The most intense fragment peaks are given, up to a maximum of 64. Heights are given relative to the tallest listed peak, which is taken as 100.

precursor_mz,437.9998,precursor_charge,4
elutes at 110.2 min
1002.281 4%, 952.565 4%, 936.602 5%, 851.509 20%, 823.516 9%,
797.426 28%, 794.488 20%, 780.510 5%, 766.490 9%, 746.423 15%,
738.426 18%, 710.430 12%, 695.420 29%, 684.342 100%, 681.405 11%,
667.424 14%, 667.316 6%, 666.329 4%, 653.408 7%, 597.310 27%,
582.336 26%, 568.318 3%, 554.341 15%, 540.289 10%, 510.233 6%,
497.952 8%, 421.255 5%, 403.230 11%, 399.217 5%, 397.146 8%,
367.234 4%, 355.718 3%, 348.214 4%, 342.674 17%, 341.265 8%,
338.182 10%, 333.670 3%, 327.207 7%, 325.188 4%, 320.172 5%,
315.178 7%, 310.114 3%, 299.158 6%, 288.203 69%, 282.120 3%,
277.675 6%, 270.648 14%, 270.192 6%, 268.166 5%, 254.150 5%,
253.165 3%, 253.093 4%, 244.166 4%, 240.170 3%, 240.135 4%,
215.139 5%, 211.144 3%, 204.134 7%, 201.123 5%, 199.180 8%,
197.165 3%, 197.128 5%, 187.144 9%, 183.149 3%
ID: TGVGTRPGILISGHDLR
Assignment confidence: fairly confident
PTMs: none | Elemental formula: C75H129N25O23 | Cleavages seen: 7 of 16 | Protein: Hydroxylamine reductase (hcp, Q8KBT4) | Position in protein: 219-235 | Precursor neutral mass: 1747.970 Da | Residues whose order the peaks leave open: T1-V3, G4-L10, L16-R17
Assignments:
684.342: y6
288.203: y2
797.426: y7
597.310: y5
342.674: y6++
746.423: y14++
270.648: y4++
403.230: y3
540.289: y4
397.146: int. SGHD
497.952: y14+++
315.178: int. GTR
270.192: y2-H2O
299.158: y5++
667.316: y6-NH3
399.217: y7++
201.123: int. IS
268.166: int. PGI
253.093: int. HD
666.329: y6-H2O
952.565: b10
240.135: b3-H2O
282.120: int. SGH
333.670: y6-H2O++
310.114: int. GHD

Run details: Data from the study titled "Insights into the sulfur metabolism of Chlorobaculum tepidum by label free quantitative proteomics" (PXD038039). Origin (species): Chlorobaculum tepidum TLS. Experimental condition: material: whole cell lysate; time: 40 hours post incubation. Digested with trypsin. Fragmentation: HCD.